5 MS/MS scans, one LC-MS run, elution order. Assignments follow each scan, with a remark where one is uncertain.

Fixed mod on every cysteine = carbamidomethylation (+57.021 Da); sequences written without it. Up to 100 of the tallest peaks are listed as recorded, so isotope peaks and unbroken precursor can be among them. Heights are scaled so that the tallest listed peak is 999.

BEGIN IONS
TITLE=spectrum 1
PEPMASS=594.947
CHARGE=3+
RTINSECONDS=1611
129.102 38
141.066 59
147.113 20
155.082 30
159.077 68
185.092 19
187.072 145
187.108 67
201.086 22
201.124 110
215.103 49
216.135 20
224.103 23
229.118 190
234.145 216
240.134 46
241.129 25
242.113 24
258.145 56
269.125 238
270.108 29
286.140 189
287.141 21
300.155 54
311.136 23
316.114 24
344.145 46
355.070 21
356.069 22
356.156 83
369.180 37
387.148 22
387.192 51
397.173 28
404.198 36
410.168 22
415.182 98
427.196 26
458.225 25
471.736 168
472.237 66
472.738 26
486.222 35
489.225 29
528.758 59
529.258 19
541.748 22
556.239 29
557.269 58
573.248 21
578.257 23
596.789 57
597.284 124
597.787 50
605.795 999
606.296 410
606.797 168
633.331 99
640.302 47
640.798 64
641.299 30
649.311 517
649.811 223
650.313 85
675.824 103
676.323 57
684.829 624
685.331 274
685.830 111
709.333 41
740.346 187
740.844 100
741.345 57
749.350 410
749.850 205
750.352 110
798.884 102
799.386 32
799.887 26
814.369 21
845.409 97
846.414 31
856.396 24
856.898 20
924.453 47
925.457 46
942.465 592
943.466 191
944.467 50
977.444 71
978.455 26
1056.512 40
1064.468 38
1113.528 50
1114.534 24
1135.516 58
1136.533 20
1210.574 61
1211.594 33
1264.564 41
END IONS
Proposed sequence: ADVEASPGNPPDRQN[Deamidated]SK - medium, 70%; ADVEASPGNPPDRQ[Deamidated]NSK - very low, 25%
These differ only in where the modification sits.
Organism: Homo sapiens
Precursor neutral mass: 1781.819 Da
Annotated peaks for the first candidate:
m/z 147.113: y1
m/z 234.145: y2
m/z 633.331: y5
m/z 845.409: y7
m/z 942.465: y8
m/z 471.736: y8 2+
m/z 1056.512: y9
m/z 528.758: y9 2+
m/z 1113.528: y10
m/z 557.269: y10 2+
m/z 1210.574: y11
m/z 605.795: y11 2+
m/z 649.311: y12 2+
m/z 684.829: y13 2+
m/z 749.350: y14 2+
m/z 798.884: y15 2+
m/z 856.396: y16 2+
m/z 187.072: b2
m/z 286.140: b3
m/z 415.182: b4
m/z 486.222: b5
m/z 573.248: b6
m/z 129.102: y1-H2O
m/z 216.135: y2-H2O
m/z 924.453: y8-H2O
m/z 596.789: y11-H2O 2+
m/z 597.284: y11-NH3 2+
m/z 640.302: y12-H2O 2+
m/z 640.798: y12-NH3 2+
m/z 675.824: y13-H2O 2+
m/z 740.346: y14-H2O 2+
m/z 397.173: b4-H2O
m/z 159.077: a2
m/z 258.145: a3
m/z 458.225: a5
m/z 155.082: internal PG
m/z 185.092: internal SP
m/z 187.108: internal DV-CO
m/z 201.086: internal EA
m/z 201.124: internal VE-CO
m/z 215.103: internal DV
m/z 224.103: internal SPG-H2O
m/z 229.118: internal VE
m/z 242.113: internal SPG
m/z 269.125: internal PGN
m/z 300.155: internal VEA
m/z 344.145: internal DVE
m/z 356.156: internal SPGN
m/z 578.257: internal PGNPPD
m/z 287.141: b3 M+1
m/z 472.237: y8 2+ M+1
m/z 472.738: y8 2+ M+2
m/z 529.258: y9 2+ M+1
m/z 597.787: y11-NH3 2+ M+1
m/z 606.296: y11 2+ M+1
m/z 606.797: y11 2+ M+2
m/z 641.299: y12-NH3 2+ M+1
m/z 649.811: y12 2+ M+1
m/z 650.313: y12 2+ M+2
m/z 676.323: y13-H2O 2+ M+1
m/z 685.331: y13 2+ M+1
m/z 685.830: y13 2+ M+2
m/z 740.844: y14-H2O 2+ M+1
m/z 741.345: y14-H2O 2+ M+2
m/z 749.850: y14 2+ M+1
m/z 750.352: y14 2+ M+2
m/z 799.386: y15 2+ M+1
m/z 799.887: y15 2+ M+2
m/z 846.414: y7 M+1
m/z 856.898: y16 2+ M+1
m/z 925.457: y8-H2O M+1
m/z 943.466: y8 M+1
m/z 944.467: y8 M+2
m/z 1114.534: y10 M+1

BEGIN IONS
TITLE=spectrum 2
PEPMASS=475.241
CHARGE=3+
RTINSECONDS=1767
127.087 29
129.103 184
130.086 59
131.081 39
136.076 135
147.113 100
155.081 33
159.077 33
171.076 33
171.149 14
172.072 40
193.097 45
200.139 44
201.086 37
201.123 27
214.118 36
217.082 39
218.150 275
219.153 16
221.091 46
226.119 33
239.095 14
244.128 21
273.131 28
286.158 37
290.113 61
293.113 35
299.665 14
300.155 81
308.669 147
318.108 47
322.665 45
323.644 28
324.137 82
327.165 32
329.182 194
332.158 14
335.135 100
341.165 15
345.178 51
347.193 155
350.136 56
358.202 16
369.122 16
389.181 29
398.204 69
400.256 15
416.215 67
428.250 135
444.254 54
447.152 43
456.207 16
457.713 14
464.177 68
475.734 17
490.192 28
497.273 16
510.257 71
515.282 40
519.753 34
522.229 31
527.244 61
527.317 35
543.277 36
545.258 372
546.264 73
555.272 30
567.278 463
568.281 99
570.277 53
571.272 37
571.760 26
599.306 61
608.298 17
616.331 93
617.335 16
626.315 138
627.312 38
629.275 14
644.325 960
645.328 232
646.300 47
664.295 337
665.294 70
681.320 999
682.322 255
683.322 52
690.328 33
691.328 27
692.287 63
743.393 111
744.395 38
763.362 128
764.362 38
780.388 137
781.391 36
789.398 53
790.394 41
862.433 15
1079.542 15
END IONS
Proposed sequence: TDKAEVVNGYEAK - high, 99%
Chemical formula: C61H98N16O23
Organism: Homo sapiens
Precursor neutral mass: 1422.701 Da
Residues the ladder does not order: T1-D2
Annotated peaks:
m/z 147.113: y1
m/z 218.150: y2
m/z 347.193: y3
m/z 510.257: y4
m/z 567.278: y5
m/z 681.320: y6
m/z 341.165: y6 2+
m/z 780.388: y7
m/z 1079.542: y10
m/z 217.082: b2
m/z 345.178: b3
m/z 416.215: b4
m/z 545.258: b5
m/z 273.131: b5 2+
m/z 644.325: b6
m/z 322.665: b6 2+
m/z 743.393: b7
m/z 129.103: y1-H2O
m/z 130.086: y1-NH3
m/z 200.139: y2-H2O
m/z 201.123: y2-NH3
m/z 329.182: y3-H2O
m/z 664.295: y6-NH3
m/z 332.158: y6-H2O 2+
m/z 763.362: y7-NH3
m/z 862.433: y8-NH3
m/z 327.165: b3-H2O
m/z 398.204: b4-H2O
m/z 527.244: b5-H2O
m/z 626.315: b6-H2O
m/z 616.331: a6
m/z 172.072: internal NG
m/z 193.097: internal GY-CO
m/z 201.086: internal AE
m/z 214.118: internal VN
m/z 221.091: internal GY
m/z 244.128: internal DK
m/z 293.113: internal YE
m/z 300.155: internal AEV
m/z 335.135: internal NGY
m/z 350.136: internal GYE
m/z 428.250: internal KAEV
m/z 464.177: internal NGYE
m/z 136.076: immonium Y
m/z 219.153: y2 M+1
m/z 546.264: b5 M+1
m/z 568.281: y5 M+1
m/z 617.335: a6 M+1
m/z 645.328: b6 M+1
m/z 665.294: y6-NH3 M+1
m/z 682.322: y6 M+1
m/z 683.322: y6 M+2
m/z 744.395: b7 M+1
m/z 764.362: y7-NH3 M+1
m/z 781.391: y7 M+1

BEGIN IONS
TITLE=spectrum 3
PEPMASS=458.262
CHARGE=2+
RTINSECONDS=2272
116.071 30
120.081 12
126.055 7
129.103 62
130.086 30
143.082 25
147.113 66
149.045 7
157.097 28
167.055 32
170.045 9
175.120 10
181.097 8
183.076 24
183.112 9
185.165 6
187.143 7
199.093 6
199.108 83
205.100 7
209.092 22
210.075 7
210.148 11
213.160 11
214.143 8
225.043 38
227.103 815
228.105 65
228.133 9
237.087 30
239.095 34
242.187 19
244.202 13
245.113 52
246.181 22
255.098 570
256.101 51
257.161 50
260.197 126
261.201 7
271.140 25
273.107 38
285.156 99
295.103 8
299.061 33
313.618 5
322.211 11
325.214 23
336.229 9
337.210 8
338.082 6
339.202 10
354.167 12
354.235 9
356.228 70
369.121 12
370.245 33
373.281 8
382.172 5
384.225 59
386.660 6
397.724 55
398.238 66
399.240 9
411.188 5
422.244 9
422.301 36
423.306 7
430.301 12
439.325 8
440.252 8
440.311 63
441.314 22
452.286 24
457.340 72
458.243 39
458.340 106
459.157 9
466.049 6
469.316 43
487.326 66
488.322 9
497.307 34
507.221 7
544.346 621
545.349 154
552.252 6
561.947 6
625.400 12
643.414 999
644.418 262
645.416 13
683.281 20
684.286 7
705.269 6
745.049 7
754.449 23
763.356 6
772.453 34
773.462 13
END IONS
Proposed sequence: [Acetyl]-TEVGGGILK - high, 99%
Chemical formula: C40H70N10O14
Organism: Homo sapiens
Precursor neutral mass: 914.509 Da
Residues the ladder does not order: none
Annotated peaks:
m/z 147.113: y1
m/z 260.197: y2
m/z 373.281: y3
m/z 430.301: y4
m/z 487.326: y5
m/z 544.346: y6
m/z 643.414: y7
m/z 322.211: y7 2+
m/z 772.453: y8
m/z 273.107: b2
m/z 129.103: y1-H2O
m/z 130.086: y1-NH3
m/z 242.187: y2-H2O
m/z 754.449: y8-H2O
m/z 255.098: b2-H2O
m/z 354.167: b3-H2O
m/z 411.188: b4-H2O
m/z 116.071: a1
m/z 245.113: a2
m/z 157.097: internal VG
m/z 228.133: internal GGI
m/z 271.140: internal VGGG
m/z 285.156: internal GGGI
m/z 256.101: b2-H2O M+1
m/z 261.201: y2 M+1
m/z 545.349: y6 M+1
m/z 644.418: y7 M+1
m/z 645.416: y7 M+2
m/z 773.462: y8 M+1

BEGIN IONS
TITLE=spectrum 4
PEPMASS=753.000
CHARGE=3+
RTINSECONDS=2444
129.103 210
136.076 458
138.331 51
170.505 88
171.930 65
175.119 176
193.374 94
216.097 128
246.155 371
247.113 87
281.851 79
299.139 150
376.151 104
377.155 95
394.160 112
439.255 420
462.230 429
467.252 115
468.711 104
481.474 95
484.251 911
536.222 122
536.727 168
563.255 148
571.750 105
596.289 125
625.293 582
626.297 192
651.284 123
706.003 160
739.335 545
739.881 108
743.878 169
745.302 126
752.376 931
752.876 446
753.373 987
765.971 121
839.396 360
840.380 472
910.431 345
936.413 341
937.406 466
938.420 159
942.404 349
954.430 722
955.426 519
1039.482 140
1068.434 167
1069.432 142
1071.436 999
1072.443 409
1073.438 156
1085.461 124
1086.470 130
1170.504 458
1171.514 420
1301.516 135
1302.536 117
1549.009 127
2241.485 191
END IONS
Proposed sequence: [Acetyl]-YYVPSYEEVMNTNYSEAR - fairly high, 90%
Chemical formula: C100H141N23O35S
Organism: Homo sapiens
Precursor neutral mass: 2255.978 Da
Residues the ladder does not order: Y1-V9, S15-E16
Annotated peaks:
m/z 175.119: y1
m/z 246.155: y2
m/z 462.230: y4
m/z 625.293: y5
m/z 739.335: y6
m/z 840.380: y7
m/z 954.430: y8
m/z 1085.461: y9
m/z 936.413: y8-H2O
m/z 937.406: y8-NH3
m/z 468.711: y8-H2O 2+
m/z 1068.434: y9-NH3
m/z 136.076: immonium Y
m/z 626.297: y5 M+1
m/z 955.426: y8 M+1
m/z 1069.432: y9-NH3 M+1
m/z 1086.470: y9 M+1

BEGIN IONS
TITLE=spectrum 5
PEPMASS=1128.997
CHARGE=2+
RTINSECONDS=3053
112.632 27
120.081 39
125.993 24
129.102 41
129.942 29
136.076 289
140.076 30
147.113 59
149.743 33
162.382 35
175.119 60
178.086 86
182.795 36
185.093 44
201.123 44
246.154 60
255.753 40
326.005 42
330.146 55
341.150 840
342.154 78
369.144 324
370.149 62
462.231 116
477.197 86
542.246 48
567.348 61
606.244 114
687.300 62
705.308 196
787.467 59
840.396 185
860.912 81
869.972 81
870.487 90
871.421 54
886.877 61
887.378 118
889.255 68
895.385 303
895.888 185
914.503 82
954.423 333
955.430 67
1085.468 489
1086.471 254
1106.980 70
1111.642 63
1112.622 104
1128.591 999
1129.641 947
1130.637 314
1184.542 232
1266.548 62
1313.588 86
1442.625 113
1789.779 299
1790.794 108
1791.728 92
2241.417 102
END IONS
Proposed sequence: [Acetyl]-YYVPSYEEVMNTNYSEAR - high, 99%
Chemical formula: C100H141N23O35S
Organism: Homo sapiens
Precursor neutral mass: 2255.979 Da
Residues the ladder does not order: Y1-Y2, P4-Y6, T12-Y14, S15-E16
Annotated peaks:
m/z 175.119: y1
m/z 246.154: y2
m/z 462.231: y4
m/z 840.396: y7
m/z 954.423: y8
m/z 1085.468: y9
m/z 1184.542: y10
m/z 1313.588: y11
m/z 1442.625: y12
m/z 1789.779: y15
m/z 895.385: y15 2+
m/z 369.144: b2
m/z 886.877: y15-NH3 2+
m/z 178.086: a1
m/z 341.150: a2
m/z 185.093: internal PS
m/z 477.197: internal PSYE
m/z 606.244: internal PSYEE
m/z 705.308: internal PSYEEV
m/z 136.076: immonium Y
m/z 342.154: a2 M+1
m/z 370.149: b2 M+1
m/z 887.378: y15-NH3 2+ M+1
m/z 895.888: y15 2+ M+1
m/z 955.430: y8 M+1
m/z 1086.471: y9 M+1
m/z 1790.794: y15 M+1

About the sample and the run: Biological source: Homo sapiens. Enzymatic digestion was performed using trypsin. Fragmentation technique: HCD.